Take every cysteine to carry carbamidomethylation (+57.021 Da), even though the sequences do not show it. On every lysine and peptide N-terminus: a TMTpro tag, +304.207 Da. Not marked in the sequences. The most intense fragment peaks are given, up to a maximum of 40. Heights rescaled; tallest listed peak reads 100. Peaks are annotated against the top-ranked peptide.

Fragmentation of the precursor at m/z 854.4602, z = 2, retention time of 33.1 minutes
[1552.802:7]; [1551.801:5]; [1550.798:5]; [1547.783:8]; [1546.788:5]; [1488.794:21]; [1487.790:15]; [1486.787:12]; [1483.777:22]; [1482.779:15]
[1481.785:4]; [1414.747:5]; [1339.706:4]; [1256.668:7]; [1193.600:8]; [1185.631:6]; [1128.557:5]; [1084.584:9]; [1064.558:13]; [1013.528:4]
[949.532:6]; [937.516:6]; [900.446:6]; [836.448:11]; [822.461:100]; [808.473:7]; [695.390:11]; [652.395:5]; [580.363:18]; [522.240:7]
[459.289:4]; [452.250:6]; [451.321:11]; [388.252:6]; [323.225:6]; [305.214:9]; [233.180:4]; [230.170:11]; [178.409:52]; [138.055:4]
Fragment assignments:
cleaved tag	305.214
y1	451.321
b1	452.250
b2-CH4SO	459.289
y2	580.363
y3	695.390
y4	808.473
precursor-CH4SO++	822.461
b5-CH4SO	836.448
b5	900.446
y5	937.516
b6-CH4SO	949.532
b6	1013.528
b7-CH4SO	1064.558
y6	1084.584
b7	1128.557
y7	1185.631
b8-CH4SO	1193.600
y8	1256.668
Sequence: M(+15.99)ATFEIDEK
Estimated confidence: very high
Next best: -
Modifications: oxidation on M1; Molecular formula: C63[13C]14H124N12[15N]4O24S; Share of listed intensity explained: 53%; Bond coverage: 8 of 8; Measured neutral mass: 1706.906 Da

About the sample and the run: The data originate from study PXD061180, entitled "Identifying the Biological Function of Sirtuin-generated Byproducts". This sample is of Homo sapiens origin. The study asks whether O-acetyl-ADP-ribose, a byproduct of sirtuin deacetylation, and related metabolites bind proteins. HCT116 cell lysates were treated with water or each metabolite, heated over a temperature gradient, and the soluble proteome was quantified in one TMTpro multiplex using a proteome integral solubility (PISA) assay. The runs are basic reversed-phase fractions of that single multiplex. Conditions of this sample: strain: HCT116; material: cell lysate; extract: soluble fraction after 48-58 °C heat gradient; multiplexed treatments: water control, O-acetyl-ADP-ribose, ADP-ribose, nicotinamide, NAD, AMP (1 mM each). Enzyme used for proteolysis: trypsin. Instrument: Orbitrap Fusion Lumos, HCD.